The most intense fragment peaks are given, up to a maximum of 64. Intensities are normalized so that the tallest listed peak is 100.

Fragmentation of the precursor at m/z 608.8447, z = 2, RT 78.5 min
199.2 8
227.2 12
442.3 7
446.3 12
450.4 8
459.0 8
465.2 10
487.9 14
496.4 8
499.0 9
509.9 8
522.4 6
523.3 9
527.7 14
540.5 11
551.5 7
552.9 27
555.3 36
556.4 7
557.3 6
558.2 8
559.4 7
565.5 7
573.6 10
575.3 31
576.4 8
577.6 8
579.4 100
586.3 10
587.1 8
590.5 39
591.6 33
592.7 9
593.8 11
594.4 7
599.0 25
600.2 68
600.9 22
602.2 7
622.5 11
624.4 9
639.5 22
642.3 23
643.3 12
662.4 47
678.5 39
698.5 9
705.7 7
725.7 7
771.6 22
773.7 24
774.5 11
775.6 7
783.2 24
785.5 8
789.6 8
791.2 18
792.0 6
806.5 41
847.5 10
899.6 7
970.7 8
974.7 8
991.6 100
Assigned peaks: no assignments
Peptide call: not identified

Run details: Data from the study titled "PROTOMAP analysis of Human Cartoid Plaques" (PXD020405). The origin of the sample is Homo sapiens. Sample conditions: material: carotid atherosclerotic plaque tissue; clinical group: carotid atherosclerosis; method: SDS-PAGE in-gel tryptic digest, label-free LC-MS/MS; fraction: gel band 3. Peptides were produced with trypsin as the protease. Method used for fragmentation: CID. Fragment tolerance: 0.5 m/z.